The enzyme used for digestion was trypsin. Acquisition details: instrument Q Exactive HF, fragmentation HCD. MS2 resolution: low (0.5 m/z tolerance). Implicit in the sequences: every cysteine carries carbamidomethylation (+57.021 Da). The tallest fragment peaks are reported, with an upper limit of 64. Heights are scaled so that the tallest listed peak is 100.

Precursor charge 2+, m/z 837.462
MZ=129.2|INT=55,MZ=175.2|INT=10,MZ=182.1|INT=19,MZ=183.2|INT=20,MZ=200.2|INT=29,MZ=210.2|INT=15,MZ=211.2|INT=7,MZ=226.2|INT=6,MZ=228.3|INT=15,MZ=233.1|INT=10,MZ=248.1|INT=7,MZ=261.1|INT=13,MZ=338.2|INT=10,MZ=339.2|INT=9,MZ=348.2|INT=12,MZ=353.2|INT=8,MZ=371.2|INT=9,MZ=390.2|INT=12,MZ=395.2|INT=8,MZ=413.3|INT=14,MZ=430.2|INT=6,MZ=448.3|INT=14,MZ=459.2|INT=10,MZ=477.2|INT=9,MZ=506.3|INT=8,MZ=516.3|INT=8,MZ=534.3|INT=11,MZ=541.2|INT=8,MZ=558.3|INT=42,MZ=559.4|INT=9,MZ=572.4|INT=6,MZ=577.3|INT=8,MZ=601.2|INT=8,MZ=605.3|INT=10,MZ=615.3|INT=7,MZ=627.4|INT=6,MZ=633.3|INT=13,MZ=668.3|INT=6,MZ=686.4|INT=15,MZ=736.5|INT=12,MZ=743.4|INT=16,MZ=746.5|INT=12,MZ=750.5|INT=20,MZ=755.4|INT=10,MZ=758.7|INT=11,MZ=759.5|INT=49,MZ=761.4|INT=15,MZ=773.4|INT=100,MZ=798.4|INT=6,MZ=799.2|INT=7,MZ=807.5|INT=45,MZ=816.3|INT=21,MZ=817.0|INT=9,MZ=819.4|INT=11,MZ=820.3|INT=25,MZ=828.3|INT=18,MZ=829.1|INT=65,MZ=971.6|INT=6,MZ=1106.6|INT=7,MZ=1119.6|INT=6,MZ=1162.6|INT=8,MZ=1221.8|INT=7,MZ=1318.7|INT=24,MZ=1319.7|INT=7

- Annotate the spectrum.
  261.1  y2+
348.2  y3+
558.3  y5+
686.4  y6+
1106.6  y10+
1318.7  y12+
773.4  y14++
129.2  y1-H2O+
668.3  y6-H2O+
516.3  y9-H2O++
210.2  b2-H2O+
338.2  b3-H2O+
200.2  a2+
828.3  prec-H2O++
559.4  y5+ 13C
1319.7  y12+ 13C

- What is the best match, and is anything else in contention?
  * QVKPDGTYVKPLSNK [99%]

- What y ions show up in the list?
  y2, y3, y5, y6, y10, y12 and y14.

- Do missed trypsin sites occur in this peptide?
  The peptide contains none.